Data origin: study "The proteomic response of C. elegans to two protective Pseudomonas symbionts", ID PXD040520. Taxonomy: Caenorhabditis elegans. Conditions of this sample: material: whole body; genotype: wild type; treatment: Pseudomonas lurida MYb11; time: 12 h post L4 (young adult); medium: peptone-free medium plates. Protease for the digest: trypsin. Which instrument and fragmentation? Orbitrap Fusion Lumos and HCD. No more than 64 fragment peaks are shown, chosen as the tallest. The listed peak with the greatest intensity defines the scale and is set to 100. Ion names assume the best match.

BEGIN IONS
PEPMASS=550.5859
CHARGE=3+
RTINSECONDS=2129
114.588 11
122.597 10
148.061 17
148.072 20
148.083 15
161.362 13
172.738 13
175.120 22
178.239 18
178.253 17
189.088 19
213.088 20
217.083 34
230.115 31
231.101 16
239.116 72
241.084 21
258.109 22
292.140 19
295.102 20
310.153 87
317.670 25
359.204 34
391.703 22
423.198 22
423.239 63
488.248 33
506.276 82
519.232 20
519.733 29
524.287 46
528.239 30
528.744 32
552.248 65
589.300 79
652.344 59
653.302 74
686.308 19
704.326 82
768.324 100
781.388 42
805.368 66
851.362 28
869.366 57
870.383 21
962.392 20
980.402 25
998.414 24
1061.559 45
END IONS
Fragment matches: 175.120: y1+ +R; 552.248: y4+ +ETM(+15.99); 653.302: y5+ +T; 768.324: y6+ +D; 869.366: y7+ +T; 998.414: y8+ +E; 239.116: b2+ +TH; 310.153: b3+ +A; 423.239: b4+ +I; 524.287: b5+ +T; 652.344: b6+ +Q; 781.388: b7+ +E; 359.204: y3-CH4SO+; 488.248: y4-CH4SO+; 589.300: y5-CH4SO+; 704.326: y6-CH4SO+; 805.368: y7-CH4SO+; 851.362: y7-H2O+; 980.402: y8-H2O+; 292.140: b3-H2O+; 506.276: b5-H2O+; 317.670: b6-H2O++; 189.088: internal-TD-CO; 213.088: internal-ET-H2O; 217.083: internal-TD; 230.115: internal-TQ; 231.101: internal-ET; 258.109: internal-QE
Proposed peptide: THAITQETDTETM(+15.99)R (confidence 99%)
Elemental formula: C65H108N20O28S
Calculated mass: 1648.7363 Da
Intensity explained: 75%
Bonds covered: 10 of 13
Taxon: Caenorhabditis elegans
Observed mass: 1648.736 Da
Stretches of unproven order: T1-H2, E11-M13